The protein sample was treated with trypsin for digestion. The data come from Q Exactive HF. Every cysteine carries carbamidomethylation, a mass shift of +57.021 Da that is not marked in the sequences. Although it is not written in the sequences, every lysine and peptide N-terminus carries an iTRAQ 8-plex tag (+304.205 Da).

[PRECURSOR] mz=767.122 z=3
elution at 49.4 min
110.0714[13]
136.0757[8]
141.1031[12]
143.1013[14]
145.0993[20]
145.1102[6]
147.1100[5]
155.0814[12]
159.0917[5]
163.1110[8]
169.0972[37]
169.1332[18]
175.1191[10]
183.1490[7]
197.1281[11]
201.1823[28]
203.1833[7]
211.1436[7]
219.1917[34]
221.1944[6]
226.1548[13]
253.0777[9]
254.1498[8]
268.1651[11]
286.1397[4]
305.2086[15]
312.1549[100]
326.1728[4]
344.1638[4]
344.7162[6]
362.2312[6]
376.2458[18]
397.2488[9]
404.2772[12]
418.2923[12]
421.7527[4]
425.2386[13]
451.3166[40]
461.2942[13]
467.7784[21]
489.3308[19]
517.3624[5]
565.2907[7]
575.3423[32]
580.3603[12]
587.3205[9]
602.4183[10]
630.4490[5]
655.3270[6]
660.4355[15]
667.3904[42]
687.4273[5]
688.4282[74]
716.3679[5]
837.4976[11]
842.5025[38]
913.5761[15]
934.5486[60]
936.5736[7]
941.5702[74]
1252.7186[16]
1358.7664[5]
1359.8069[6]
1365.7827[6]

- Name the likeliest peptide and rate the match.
  GVNLPGVPVDLPAVSEK
P(correct): 99%
Close rivals: none found

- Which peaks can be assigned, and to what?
  141.10 -> int(PA-CO) | 155.08 -> int(PG) | 169.10 -> int(PA) | 169.13 -> int(VP-CO) | 183.15 -> int(LP-CO) | 197.13 -> int(VP) | 211.14 -> int(LP) | 254.15 -> int(PGV) | 268.17 -> int(LPG) | 312.15 -> int(PVD) | 326.17 -> int(DLP) | 362.23 -> b1 | 425.24 -> int(PVDL) | 451.32 -> y1 | 467.78 -> y6++ | 575.34 -> b3 | 580.36 -> y2 | 660.44 -> a4 | 667.39 -> y3 | 688.43 -> b4 | 837.50 -> y5 | 842.50 -> b6 | 913.58 -> a7 | 934.55 -> y6 | 941.57 -> b7 | 1252.72 -> b10

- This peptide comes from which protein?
  Pyruvate kinase (B6RHH5), residues 199 to 215 (other genes whose proteins hold it: 4).

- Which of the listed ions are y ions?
  y1, y2, y3, y5 and y6.

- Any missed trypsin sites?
  Missed sites: 0.